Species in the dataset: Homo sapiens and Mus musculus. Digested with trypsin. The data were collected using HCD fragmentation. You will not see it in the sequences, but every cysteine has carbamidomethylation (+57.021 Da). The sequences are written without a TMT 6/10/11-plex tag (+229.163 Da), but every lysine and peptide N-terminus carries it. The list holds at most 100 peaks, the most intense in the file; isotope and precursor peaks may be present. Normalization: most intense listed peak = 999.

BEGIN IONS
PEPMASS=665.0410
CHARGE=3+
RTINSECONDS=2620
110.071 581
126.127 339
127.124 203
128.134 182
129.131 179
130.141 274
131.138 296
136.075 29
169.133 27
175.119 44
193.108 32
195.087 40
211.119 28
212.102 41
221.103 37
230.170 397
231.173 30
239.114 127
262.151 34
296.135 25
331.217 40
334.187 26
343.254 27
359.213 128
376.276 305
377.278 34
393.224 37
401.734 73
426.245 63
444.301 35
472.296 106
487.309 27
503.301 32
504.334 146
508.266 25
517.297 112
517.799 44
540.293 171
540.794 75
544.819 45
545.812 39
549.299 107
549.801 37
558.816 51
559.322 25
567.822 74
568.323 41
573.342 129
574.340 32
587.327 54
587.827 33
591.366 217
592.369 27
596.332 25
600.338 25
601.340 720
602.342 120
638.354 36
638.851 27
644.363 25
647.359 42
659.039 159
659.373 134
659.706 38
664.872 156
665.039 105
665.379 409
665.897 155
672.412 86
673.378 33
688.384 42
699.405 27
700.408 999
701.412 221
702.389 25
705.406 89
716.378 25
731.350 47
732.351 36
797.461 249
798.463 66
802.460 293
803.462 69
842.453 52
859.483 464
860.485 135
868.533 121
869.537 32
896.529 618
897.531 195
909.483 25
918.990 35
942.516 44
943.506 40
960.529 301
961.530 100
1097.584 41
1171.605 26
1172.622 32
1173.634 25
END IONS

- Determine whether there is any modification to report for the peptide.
  None.

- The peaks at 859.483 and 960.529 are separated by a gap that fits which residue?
  Peak-to-peak difference 101.046; matches threonine (T), residue mass 101.048.

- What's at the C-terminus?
  Lysine (K).

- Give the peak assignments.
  [(376.276, "y1 +K"), (504.334, "y2 +Q"), (591.366, "y3 +S"), (705.406, "y4 +N"), (802.460, "y5 +P"), (401.734, "y5^2+"), (859.483, "y6 +G"), (960.529, "y7 +T"), (1097.584, "y8 +H"), (549.299, "y8^2+"), (647.359, "y10^2+ +PV"), (359.213, "b1 +E"), (472.296, "b2 +L"), (601.340, "b3 +E"), (700.408, "b4 +V"), (797.461, "b5 +P"), (896.529, "b6 +V"), (517.297, "b7^2+ +H"), (567.822, "b8^2+ +T"), (596.332, "b9^2+ +G"), (487.309, "y2-NH3"), (688.384, "y4-NH3"), (393.224, "y5-NH3^2+"), (842.453, "y6-NH3"), (942.516, "y7-H2O"), (943.506, "y7-NH3"), (540.293, "y8-H2O^2+"), (638.354, "y10-H2O^2+"), (558.816, "b8-H2O^2+"), (587.327, "b9-H2O^2+"), (331.217, "a1"), (444.301, "a2"), (573.342, "a3"), (672.412, "a4"), (868.533, "a6"), (659.039, "precursor-H2O^3+"), (665.039, "precursor^3+"), (211.119, "int HT-CO"), (212.102, "int PN"), (221.103, "int HT-H2O"), (239.114, "int HT"), (296.135, "int HTG"), (334.187, "int PVH"), (110.071, "imm(H)"), (230.170, "tag ion"), (126.127, "reporter ion"), (127.124, "reporter ion"), (128.134, "reporter ion"), (129.131, "reporter ion"), (130.141, "reporter ion"), (131.138, "reporter ion"), (231.173, "tag ion 13C"), (377.278, "y1 13C"), (517.799, "b7^2+ 13C"), (540.794, "y8-H2O^2+ 13C"), (549.801, "y8^2+ 13C"), (559.322, "b8-H2O^2+ 13C"), (568.323, "b8^2+ 13C"), (587.827, "b9-H2O^2+ 13C"), (592.369, "y3 13C"), (602.342, "b3 13C"), (638.851, "y10-H2O^2+ 13C"), (659.373, "precursor-H2O^3+ 13C"), (659.706, "precursor-H2O^3+ 13C2"), (701.412, "b4 13C"), (798.463, "b5 13C"), (803.462, "y5 13C"), (860.485, "y6 13C"), (869.537, "a6 13C"), (897.531, "b6 13C"), (961.530, "y7 13C")]

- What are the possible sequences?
  ELEVPVHTGPNSQK
Probability: 99%
Could also be: none in contention